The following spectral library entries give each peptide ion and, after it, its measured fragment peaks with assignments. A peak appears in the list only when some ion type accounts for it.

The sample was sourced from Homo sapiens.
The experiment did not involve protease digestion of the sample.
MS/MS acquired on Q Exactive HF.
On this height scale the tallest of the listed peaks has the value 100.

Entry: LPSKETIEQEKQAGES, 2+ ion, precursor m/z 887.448
- 878.452(100) <parent-H2O^2>
- 878.923(94) <parent-NH3^2>
- 834.922(94) <b15^2>
- 830.917(85) <y15^2>
- 741.889(67) <b13^2>
- 782.379(65) <y14^2>
- 769.437(65) <b7>
- 211.144(55) <b2>
- 1005.433(51) <y9>
- 898.479(50) <b8>
- 770.407(43) <b14^2>
- 706.874(42) <b12^2 13C>
- 706.368(42) <b12^2>
- 619.302(39) <y6>
- 313.187(38) <int PSK>
- 826.400(38) <b15-NH3^2>
- 217.085(38) <y2-H2O>
- 426.277(38) <b4>
- 183.149(38) <a2>
- 876.410(37) <y8>
- 491.213(33) <y5>
- 656.354(33) <b6>
- 555.316(33) <b5>
- 748.342(31) <y7>
- 751.435(29) <b7-H2O>
Estimated probability: 0.99

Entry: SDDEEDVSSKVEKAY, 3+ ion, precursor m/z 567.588
- 203.065(100) <b2>
- 175.071(89) <a2>
- 136.076(67) <imm Y>
- 182.082(43) <y1>
- 911.488(43) <y8>
- 749.859(38) <y13^2>
- 563.289(29) <y10^2>
- 489.146(29) <int DDEE>
- 253.118(29) <y2>
- 692.326(29) <y12^2>
- 627.807(28) <y11^2>
- 318.095(25) <b3>
- 456.238(25) <y8^2>
- 510.249(23) <y4>
- 609.317(23) <y5>
- 374.118(21) <int DEE>
- 185.056(20) <b2-H2O>
- 381.212(19) <y3>
- 356.108(19) <int DEE-H2O>
Estimated probability: 0.99

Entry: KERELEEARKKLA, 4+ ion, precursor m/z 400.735
- 396.479(100) <parent-NH3^4>
- 491.279(75) <y12^3>
- 396.729(70) <parent-NH3^4 13C>
- 343.737(31) <y6^2>
- 635.351(25) <b10^2>
- 449.221(14) <b7-NH3^2>
- 690.885(10) <b11-NH3^2>
- 448.265(9) <y11^3>
- 423.904(9) <b10^3>
- 384.697(8) <b6-NH3^2>
- 626.843(8) <b10-NH3^2>
- 203.138(7) <y2>
- 768.387(6) <b6-NH3>
- 571.312(6) <b9^2>
- 263.635(5) <b4-NH3^2>
- 529.319(5) <y9^2>
- 408.257(5) <y7^2>
- 472.773(5) <y8^2>
- 320.178(5) <b5-NH3^2>
- 308.216(5) <y5^2>
Estimated probability: 0.99